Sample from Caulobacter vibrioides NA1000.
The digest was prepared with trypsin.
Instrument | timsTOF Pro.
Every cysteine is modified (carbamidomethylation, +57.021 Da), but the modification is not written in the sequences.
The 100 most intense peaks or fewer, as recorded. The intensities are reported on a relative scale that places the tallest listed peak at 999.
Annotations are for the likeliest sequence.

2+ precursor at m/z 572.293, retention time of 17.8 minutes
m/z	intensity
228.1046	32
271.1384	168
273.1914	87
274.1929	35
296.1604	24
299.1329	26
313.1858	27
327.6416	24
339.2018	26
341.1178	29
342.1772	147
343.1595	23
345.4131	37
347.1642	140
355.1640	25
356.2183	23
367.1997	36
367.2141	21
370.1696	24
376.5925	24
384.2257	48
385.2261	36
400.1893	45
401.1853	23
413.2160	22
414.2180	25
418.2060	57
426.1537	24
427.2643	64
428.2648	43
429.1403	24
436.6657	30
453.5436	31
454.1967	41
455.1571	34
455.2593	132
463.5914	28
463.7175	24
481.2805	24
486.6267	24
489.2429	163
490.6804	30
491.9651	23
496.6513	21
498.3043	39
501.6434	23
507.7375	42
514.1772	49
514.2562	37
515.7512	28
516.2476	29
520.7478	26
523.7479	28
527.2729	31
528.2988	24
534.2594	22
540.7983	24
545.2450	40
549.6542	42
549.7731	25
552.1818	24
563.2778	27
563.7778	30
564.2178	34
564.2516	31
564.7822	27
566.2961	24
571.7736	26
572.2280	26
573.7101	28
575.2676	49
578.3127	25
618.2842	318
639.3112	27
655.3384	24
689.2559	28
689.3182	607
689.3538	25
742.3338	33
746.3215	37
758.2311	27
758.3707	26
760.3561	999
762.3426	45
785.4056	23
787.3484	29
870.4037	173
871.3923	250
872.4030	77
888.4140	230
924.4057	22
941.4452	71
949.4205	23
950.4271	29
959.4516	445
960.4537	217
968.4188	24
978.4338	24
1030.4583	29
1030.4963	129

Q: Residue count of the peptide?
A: Its length is 12 residues.

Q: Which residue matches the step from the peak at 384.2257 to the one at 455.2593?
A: They sit 71.0336 apart, and that matches alanine (A) (residue mass 71.0371).

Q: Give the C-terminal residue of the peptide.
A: Arginine, written R.

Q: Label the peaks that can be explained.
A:
- 347.1642: y3+ +GDR
- 418.2060: y4+ +A
- 489.2429: y5+ +A
- 618.2842: y6+ +E
- 689.3182: y7+ +A
- 760.3561: y8+ +A
- 888.4140: y9+ +Q
- 959.4516: y10+ +A
- 1030.4963: y11+ +A
- 515.7512: y11++
- 384.2257: b4+
- 455.2593: b5+ +A
- 655.3384: b7+ +AE
- 400.1893: y4-H2O+
- 742.3338: y8-H2O+
- 870.4037: y9-H2O+
- 871.3923: y9-NH3+
- 941.4452: y10-H2O+
- 367.1997: b4-NH3+
- 427.2643: a5+
- 563.2778: p-H2O++
- 563.7778: p-NH3++
- 271.1384: int. AAQ
- 342.1772: int. AAQA
- 343.1595: int. AAEA
- 872.4030: y9-NH3+ M+1
- 960.4537: y10+ M+1

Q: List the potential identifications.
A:
1. LAAQAAEAAGDR (secure, 99%)